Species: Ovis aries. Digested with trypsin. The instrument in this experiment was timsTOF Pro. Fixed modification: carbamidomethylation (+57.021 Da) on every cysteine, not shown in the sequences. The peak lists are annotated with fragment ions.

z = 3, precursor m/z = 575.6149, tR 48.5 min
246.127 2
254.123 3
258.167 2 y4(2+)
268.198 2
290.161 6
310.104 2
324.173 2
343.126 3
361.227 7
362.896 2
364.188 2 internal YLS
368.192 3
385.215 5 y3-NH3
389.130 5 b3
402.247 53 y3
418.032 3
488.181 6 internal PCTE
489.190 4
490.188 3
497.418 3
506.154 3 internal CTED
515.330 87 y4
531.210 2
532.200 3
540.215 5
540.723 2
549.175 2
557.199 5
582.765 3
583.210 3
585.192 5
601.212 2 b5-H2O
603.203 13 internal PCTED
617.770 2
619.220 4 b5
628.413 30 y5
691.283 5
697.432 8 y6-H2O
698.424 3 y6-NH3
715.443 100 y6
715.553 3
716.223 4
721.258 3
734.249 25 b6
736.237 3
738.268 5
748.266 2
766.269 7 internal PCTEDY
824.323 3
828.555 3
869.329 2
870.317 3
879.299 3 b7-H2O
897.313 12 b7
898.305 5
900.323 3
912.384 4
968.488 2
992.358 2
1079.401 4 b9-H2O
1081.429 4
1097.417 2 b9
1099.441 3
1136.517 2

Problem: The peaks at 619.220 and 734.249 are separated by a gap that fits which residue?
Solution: Here the gap is 115.029, a match for aspartate (D) with its residue mass of 115.027.

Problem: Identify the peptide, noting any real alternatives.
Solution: MPCTEDYLSLILNR 0.99

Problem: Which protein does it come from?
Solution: Albumin (ALB, P14639), residues 469 to 482; number of other genes with the same peptide: 2.

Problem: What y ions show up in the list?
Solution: y3, y4, y5 and y6.

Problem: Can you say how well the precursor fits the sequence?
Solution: Calculated m/z 575.6164 implies an error of -2.6 ppm.

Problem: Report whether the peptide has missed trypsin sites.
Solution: Zero missed sites.